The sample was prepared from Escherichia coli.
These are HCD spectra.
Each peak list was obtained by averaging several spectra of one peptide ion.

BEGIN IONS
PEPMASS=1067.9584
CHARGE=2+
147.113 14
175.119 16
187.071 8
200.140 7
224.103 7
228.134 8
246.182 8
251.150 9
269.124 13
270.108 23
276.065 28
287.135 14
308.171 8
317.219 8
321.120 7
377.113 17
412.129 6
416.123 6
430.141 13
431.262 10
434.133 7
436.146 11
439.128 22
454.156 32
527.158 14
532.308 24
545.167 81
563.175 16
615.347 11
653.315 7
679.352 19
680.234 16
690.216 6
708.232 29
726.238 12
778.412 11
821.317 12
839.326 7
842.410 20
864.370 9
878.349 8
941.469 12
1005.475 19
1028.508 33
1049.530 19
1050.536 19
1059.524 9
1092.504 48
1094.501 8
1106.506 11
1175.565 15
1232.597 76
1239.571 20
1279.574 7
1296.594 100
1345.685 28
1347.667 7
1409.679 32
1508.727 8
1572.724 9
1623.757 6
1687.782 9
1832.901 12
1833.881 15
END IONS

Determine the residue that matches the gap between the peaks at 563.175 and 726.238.
With a residue mass of 163.063, tyrosine (Y) matches the gap of 163.063.

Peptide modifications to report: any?
Yes. Modification entry: carbamidomethylation on C4 and oxidation on M13.

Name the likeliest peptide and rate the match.
EGTC(cam)DYLGFSYYM(ox)TNAVK - secure, 99%

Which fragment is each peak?
147.113 (y1) | 246.182 (y2) | 317.219 (y3) | 431.262 (y4) | 532.308 (y5) | 679.352 (y6) | 842.410 (y7) | 1005.475 (y8) | 1092.504 (y9) | 1239.571 (y10) | 1296.594 (y11) | 1409.679 (y12) | 1572.724 (y13) | 1687.782 (y14) | 187.071 (b2) | 563.175 (b5) | 726.238 (b6) | 839.326 (b7) | 615.347 (y6-64) | 778.412 (y7-64) | 941.469 (y8-64) | 1028.508 (y9-64) | 1175.565 (y10-64) | 1232.597 (y11-64) | 1279.574 (y11-17) | 1345.685 (y12-64) | 1508.727 (y13-64) | 1623.757 (y14-64) | 270.108 (b3-18) | 430.141 (b4-18) | 545.167 (b5-18) | 708.232 (b6-18) | 821.317 (b7-18) | 269.124 (internal TNA-18) | 276.065 (internal C(cam)D) | 287.135 (internal TNA) | 377.113 (internal TC(cam)D) | 434.133 (internal GTC(cam)D) | 439.128 (internal C(cam)DY)

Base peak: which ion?
The ion y11 accounts for m/z 1296.594: the last 11 residues (GFSYYMTNAVK), charge 1+.

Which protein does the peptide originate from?
6-phospho-beta-glucosidase BglA (bglA, Q46829), residues 306 to 323.

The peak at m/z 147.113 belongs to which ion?
The ion at m/z 147.113 is y1, corresponding to the last residue (K), charge 1+.